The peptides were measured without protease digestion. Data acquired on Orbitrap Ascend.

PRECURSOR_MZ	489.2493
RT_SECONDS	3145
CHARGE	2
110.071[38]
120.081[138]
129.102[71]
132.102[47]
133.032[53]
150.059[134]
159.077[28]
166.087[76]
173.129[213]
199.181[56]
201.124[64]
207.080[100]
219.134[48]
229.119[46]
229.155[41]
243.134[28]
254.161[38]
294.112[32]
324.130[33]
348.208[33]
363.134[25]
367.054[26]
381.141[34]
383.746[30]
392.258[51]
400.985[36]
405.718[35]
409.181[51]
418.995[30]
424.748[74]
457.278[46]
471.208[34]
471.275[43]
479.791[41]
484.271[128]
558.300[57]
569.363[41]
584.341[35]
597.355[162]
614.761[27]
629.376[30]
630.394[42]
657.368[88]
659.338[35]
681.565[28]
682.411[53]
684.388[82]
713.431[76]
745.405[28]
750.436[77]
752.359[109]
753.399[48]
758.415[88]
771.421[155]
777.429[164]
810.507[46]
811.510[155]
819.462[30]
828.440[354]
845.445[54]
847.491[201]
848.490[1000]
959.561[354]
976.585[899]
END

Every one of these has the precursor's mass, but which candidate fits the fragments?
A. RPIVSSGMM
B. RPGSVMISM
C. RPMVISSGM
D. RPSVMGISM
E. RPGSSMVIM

Answer: C

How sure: confident
Peak identities: {"y1+": 150.059, "y2+": 207.080, "b2+": 254.161, "y3+": 294.112, "y4-H2O+": 363.134, "y4+": 381.141, "b8-H2O++": 405.718, "b4+": 484.271, "a5+": 569.363, "b5+": 597.355, "b6+": 684.388, "b7+": 771.421, "b8+": 828.440}